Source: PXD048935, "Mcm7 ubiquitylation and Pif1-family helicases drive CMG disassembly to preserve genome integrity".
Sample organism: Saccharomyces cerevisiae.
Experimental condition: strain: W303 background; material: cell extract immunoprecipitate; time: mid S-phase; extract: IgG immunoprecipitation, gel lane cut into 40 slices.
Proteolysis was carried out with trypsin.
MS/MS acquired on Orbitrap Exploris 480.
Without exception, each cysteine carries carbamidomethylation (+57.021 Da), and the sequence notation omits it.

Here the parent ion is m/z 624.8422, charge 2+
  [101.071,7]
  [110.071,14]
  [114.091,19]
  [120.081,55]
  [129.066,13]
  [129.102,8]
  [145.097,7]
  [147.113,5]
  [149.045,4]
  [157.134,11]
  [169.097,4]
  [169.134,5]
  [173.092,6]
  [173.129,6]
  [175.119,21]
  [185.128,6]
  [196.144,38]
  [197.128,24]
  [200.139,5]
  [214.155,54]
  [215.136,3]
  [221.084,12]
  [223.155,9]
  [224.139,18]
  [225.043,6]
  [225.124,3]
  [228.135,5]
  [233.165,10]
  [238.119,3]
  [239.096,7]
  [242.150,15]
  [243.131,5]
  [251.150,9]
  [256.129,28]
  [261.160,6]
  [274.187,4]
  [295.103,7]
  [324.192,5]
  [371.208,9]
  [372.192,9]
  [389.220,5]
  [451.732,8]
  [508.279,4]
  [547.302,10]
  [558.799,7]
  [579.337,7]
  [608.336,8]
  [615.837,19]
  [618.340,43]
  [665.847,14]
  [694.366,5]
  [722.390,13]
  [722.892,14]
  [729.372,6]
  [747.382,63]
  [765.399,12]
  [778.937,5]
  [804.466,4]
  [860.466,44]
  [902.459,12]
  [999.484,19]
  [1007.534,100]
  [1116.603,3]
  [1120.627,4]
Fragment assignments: 175.119 is y1 +R | 274.187 is y2 +V | 547.302 is y4 +CI | 618.340 is y5 +A | 747.382 is y6 +E | 860.466 is y7 +L | 1007.534 is y8 +F | 1120.627 is y9 +I | 242.150 is b2 +QI | 389.220 is b3 +F | 729.372 is y6-H2O | 224.139 is b2-H2O | 225.124 is b2-NH3 | 371.208 is b3-H2O | 372.192 is b3-NH3 | 101.071 is a1 | 214.155 is a2 | 615.837 is p-H2O++ | 233.165 is internal IF-CO | 261.160 is internal IF | 120.081 is F immonium
Rank 1: QIFLEACIVR [0.99]
Modifications: only the fixed ones; Molecular formula: C56H93N15O15S; Mass error: +0.2 ppm; Matched intensity: 55%; Backbone bonds with an ion: 8 of 9; Protein's organism: Saccharomyces cerevisiae; Neutral mass: 1247.670 Da